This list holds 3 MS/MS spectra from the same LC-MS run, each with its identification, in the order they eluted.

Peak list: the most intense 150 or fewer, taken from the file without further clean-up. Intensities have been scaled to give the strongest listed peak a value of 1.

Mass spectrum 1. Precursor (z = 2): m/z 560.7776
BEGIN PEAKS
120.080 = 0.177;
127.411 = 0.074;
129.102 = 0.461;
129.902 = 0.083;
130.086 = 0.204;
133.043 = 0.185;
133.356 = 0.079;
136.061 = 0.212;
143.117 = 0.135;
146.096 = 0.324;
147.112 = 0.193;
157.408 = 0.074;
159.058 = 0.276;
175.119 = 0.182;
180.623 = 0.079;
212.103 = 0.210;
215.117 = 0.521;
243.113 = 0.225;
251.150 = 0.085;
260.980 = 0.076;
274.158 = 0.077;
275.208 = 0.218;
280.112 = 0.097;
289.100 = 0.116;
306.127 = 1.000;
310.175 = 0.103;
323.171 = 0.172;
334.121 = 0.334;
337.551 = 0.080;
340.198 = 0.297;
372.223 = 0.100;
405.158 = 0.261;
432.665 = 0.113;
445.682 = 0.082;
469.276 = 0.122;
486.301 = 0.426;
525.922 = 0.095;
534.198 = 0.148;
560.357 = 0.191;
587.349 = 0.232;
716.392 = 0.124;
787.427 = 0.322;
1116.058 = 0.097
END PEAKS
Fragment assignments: 306.127 = a2 | 129.102 = y1-H2O | 486.301 = y4 | 334.121 = b2 | 787.427 = y7 | 340.198 = int. PNK | 159.058 = a1 | 405.158 = b3 | 587.349 = y5 | 275.208 = y2 | 212.103 = int. PN | 130.086 = y1-NH3 | 147.112 = y1 | 133.043 = immonium C(cam) | 120.080 = immonium F | 534.198 = b4 | 716.392 = y6 | 469.276 = y4-NH3 | 372.223 = y3-NH3
Interpretation: [Delta:H(2)C(2)]-C[Carbamidomethyl]FAETPNKK, highly likely, 90%

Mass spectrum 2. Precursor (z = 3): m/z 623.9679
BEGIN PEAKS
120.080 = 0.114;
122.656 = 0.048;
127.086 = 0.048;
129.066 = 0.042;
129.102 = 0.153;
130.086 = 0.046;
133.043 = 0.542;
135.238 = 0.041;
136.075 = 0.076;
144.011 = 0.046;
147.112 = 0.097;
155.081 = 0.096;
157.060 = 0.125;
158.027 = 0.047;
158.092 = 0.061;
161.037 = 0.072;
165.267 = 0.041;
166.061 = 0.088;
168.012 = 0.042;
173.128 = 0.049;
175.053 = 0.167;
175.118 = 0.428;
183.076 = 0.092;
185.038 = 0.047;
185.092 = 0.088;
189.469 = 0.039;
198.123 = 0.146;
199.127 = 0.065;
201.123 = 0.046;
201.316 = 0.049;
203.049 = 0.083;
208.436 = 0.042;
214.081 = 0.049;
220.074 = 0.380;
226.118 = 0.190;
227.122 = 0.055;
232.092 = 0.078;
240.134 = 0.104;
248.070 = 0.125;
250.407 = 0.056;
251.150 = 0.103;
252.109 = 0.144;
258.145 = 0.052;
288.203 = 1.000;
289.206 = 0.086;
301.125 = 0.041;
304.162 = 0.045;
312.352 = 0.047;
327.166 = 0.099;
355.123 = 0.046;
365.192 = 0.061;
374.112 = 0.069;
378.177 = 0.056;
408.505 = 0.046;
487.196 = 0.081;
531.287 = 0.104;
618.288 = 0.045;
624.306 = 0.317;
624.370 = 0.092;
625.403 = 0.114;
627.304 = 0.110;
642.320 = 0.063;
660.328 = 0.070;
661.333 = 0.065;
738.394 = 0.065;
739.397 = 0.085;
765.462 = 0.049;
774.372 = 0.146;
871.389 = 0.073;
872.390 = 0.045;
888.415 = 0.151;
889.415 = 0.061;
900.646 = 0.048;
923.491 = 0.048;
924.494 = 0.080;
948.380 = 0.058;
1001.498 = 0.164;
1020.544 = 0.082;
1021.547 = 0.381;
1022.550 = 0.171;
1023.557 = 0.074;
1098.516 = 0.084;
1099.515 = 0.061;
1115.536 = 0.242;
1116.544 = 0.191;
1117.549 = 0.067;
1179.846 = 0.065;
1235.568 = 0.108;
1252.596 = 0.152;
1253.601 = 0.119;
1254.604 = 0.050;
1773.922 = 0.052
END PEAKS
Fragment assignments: 288.203 = y2 | 133.043 = a1 | 175.118 = y1 | 220.074 = a2 | 1115.536 = y9 | 1116.544 = y9 iso1 | 1001.498 = y8 | 1252.596 = y10 | 888.415 = y7 | 774.372 = y6 | 252.109 = int. HN | 248.070 = b2 | 1253.601 = y10 iso1 | 1235.568 = y10-NH3 | 531.287 = y4 | 240.134 = int. GSI-H2O | 251.150 = int. IH | 289.206 = y2 iso1 | 1098.516 = y9-NH3 | 487.196 = b5-H2O | 232.092 = int. SGS | 871.389 = y7-NH3 | 660.328 = y5 | 374.112 = b4-H2O | 1117.549 = y9 iso2 | 642.320 = y5-H2O | 158.092 = y1-NH3 | 365.192 = int. IHN | 1099.515 = y9-NH3 iso1 | 889.415 = y7 iso1 | 378.177 = b7++ | 258.145 = int. GSI | 1254.604 = y10 iso2 | 173.128 = int. SI-CO | 214.081 = int. SGS-H2O | 201.123 = int. SI | 872.390 = y7-NH3 iso1 | 618.288 = b6
Interpretation: C[Carbamidomethyl]SGSIIHNLNNEQDIR, almost certain, 99%

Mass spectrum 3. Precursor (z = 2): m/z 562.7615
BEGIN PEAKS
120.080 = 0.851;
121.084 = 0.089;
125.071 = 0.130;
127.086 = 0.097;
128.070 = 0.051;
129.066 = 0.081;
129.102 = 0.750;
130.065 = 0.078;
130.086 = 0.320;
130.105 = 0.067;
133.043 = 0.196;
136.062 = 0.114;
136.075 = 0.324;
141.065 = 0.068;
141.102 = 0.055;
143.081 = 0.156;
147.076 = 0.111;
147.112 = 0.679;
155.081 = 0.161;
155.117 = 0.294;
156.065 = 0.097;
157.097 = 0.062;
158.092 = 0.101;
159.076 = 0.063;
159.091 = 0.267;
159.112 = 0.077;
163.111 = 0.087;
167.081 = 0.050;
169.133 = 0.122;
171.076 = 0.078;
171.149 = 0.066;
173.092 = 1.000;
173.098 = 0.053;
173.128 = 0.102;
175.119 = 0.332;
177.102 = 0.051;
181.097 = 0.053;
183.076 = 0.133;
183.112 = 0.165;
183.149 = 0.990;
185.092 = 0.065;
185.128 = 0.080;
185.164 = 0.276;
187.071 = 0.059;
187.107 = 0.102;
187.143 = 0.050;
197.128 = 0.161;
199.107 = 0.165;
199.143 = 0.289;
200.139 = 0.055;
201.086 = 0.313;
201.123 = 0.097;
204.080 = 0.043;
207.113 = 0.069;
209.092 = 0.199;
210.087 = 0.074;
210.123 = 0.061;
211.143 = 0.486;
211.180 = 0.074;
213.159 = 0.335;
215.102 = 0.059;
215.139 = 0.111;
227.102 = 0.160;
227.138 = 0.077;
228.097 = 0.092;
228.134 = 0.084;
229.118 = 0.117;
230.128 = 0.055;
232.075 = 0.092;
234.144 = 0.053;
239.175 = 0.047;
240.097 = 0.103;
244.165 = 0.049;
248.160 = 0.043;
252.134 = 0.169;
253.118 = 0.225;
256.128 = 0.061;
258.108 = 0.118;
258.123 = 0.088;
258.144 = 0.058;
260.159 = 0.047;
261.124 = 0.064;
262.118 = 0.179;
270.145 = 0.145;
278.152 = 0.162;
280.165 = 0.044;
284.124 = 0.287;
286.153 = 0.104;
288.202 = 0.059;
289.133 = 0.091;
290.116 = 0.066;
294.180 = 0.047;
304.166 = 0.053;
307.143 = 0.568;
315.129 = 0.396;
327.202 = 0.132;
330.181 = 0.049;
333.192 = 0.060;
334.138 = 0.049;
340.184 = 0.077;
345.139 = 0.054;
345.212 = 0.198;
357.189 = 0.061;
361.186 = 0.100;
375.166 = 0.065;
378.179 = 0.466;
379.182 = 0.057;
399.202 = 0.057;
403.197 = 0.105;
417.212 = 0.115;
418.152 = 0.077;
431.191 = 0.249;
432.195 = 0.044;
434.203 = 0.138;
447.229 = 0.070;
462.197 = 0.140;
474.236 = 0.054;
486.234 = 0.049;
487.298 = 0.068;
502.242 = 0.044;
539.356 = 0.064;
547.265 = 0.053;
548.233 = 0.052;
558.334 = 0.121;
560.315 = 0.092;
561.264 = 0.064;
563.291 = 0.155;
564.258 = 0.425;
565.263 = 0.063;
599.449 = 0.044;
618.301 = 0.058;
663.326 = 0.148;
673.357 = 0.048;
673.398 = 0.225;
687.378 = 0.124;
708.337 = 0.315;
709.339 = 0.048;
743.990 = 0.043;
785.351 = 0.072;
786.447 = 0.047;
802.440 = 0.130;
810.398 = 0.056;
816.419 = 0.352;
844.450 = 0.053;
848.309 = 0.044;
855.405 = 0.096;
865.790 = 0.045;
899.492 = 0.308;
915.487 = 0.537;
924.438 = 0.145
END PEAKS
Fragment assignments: 173.092 = a2 | 120.080 = immonium F | 129.102 = y1-H2O | 147.112 = y1 | 307.143 = y2 | 378.179 = y3 | 315.129 = b4 | 130.086 = y1-NH3 | 201.086 = b2 | 159.091 = immonium W | 133.043 = immonium C(cam) | 262.118 = int. GGF | 663.326 = y5 | 924.438 = y8 | 462.197 = b5 | 434.203 = a5 | 183.076 = b2-H2O | 258.108 = b3 | 240.097 = b3-H2O | 361.186 = int. GGFV | 289.133 = y2-H2O | 121.084 = immonium F iso1 | 418.152 = int. WAC[Carbamidomethyl] | 130.105 = y1-H2O iso1 | 290.116 = y2-NH3 | 357.189 = int. VWA | 379.182 = y3 iso1 | 810.398 = y6 | 304.166 = int. GFV
Interpretation: [Delta:H(2)C(2)]-SSGGFVWAC[Carbamidomethyl]K, highly likely, 90%

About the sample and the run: Origin (species): Homo sapiens. The study characterises S656, a molecular glue degrader that drives CRL4-dependent degradation of cyclin K, found in a phenotypic screen of primary acute myeloid leukemia specimens. Whole-proteome mass spectrometry compared OCI-AML5 cells treated for 5 hours with 8 µM S656 or DMSO vehicle in biological triplicate. OCI-AML5 cells treated with DMSO or 8 µM S656 for 5 h, lysed in Triton X-100 buffer, trypsin digested; Q Exactive HF with FAIMS stepping six compensation voltages, m/z 540-661 window; PEAKS X Pro and DEP analysis. Recorded for this sample: strain: OCI-AML5; material: cells. Proteolysis: trypsin. Data were collected with HCD fragmentation on Q Exactive HF.